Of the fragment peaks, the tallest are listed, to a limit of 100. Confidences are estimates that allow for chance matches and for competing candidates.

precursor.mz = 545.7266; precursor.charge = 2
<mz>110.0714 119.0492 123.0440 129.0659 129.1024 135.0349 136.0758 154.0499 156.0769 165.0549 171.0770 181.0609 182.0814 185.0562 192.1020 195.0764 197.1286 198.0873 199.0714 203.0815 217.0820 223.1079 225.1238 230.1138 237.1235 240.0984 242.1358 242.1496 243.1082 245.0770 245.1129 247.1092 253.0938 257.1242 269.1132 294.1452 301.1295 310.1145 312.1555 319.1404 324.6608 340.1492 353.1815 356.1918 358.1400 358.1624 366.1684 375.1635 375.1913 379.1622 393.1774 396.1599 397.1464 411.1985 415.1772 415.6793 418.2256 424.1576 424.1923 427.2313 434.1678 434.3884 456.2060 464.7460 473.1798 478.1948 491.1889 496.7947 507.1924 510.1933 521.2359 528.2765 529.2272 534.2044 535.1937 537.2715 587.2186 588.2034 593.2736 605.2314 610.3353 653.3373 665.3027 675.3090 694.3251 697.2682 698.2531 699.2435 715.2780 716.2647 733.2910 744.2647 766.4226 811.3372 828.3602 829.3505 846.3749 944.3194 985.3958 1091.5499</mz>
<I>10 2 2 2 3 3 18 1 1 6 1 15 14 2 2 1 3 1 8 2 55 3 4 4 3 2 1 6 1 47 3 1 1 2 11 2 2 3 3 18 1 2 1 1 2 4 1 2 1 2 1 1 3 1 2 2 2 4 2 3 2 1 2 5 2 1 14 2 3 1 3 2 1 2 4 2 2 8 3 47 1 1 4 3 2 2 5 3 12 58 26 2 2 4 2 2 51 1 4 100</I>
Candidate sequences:
1. DEIQNGDHY	almost certain
Mods: none; Formula: C45H63N13O19; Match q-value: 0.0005; Neutral mass: 1089.439 Da; Residues the ladder does not order: D1-E2
Assigned peaks:
- H immonium, 110.0714
- Y immonium, 136.0758
- y1, 182.0814
- a2, 217.0820
- internal-IQ, 242.1496
- internal-QN, 243.1082
- b2, 245.0770
- internal-DH, 253.0938
- y2-H2O, 301.1295
- internal-GDH, 310.1145
- y2, 319.1404
- b3-H2O, 340.1492
- internal-IQN, 356.1918
- y6-H2O(2+), 358.1400
- b3, 358.1624
- y7-NH3(2+), 415.1772
- internal-NGDH, 424.1576
- y3, 434.1678
- y4-H2O, 473.1798
- y4, 491.1889
- y5-H2O, 587.2186
- y5-NH3, 588.2034
- y5, 605.2314
- y6-H2O, 715.2780
- y6-NH3, 716.2647
- y6, 733.2910
- y7-H2O, 828.3602
- y7-NH3, 829.3505
- y7, 846.3749

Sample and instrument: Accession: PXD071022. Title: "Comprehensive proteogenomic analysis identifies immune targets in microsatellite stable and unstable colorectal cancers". Source organism: Homo sapiens. The sample: material: primary tumor tissue (large intestine); clinical group: colorectal adenocarcinoma; extract: HLA class I peptides (W6/32 immunoprecipitation). No enzymatic digestion preceded the measurement of these peptides. The experiment used Orbitrap Ascend as its mass spectrometer.